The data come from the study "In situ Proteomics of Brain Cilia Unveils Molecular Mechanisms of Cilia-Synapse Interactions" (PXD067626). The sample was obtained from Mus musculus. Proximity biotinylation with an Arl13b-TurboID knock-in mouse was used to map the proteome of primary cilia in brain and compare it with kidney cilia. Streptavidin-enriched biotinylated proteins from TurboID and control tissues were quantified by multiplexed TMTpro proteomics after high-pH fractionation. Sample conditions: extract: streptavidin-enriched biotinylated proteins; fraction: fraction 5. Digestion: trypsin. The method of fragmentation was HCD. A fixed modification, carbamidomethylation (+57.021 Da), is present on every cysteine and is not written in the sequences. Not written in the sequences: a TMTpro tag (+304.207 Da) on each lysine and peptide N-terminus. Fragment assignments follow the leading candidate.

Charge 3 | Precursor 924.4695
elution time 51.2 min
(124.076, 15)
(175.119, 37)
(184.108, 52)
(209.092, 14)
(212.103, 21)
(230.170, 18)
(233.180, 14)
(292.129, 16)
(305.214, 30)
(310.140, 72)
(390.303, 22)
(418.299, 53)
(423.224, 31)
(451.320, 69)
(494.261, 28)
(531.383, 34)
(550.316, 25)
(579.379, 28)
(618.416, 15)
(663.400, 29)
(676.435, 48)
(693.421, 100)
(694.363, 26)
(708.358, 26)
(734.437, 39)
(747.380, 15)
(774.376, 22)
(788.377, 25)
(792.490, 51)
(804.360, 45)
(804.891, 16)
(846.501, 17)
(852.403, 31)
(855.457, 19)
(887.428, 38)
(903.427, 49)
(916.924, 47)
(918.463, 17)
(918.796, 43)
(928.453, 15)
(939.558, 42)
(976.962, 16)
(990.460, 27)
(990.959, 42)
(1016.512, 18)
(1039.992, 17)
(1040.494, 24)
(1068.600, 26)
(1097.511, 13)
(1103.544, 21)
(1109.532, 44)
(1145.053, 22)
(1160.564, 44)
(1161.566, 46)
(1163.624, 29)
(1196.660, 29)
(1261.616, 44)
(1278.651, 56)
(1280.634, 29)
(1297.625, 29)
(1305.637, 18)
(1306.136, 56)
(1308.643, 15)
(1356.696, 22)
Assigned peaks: whole tag 305.214, a1 390.303, b1 418.299, y1 451.320, b2 531.383, y2 579.379, b3 618.416, y3 693.421, b10 2+ 708.358, y9 2+ 747.380, b11 2+ 788.377, y4 792.490, y10 2+ 804.891, b5 846.501, b12 2+ 852.403, b13 2+ 916.924, p-H2O 3+ 918.463, p-NH3 3+ 918.796, y5 939.558, b14 2+ 990.460, b14 2+ iso1 990.959, b15 2+ 1039.992, b15 2+ iso1 1040.494, y6 1068.600, b8 1163.624, y7 1196.660, b9-NH3 1261.616, b9 1278.651, y8 1356.696
Sequence: ILSNNTTDDHCQEFVNQK
Probability correct: 99%
Modifications: only the fixed ones
Elemental formula: C105[13C]14H189N29[15N]4O40S
Monoisotopic mass: 2770.3841 Da
Backbone bonds with an ion: 14 of 17
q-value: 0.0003
Source protein: E3 ubiquitin-protein ligase HUWE1 (Huwe1, Q7TMY8)
Species: Mus musculus
Measured neutral mass: 2770.387 Da
Specificity: one end was not made by the enzyme
Residues whose order the peaks leave open: T6-D8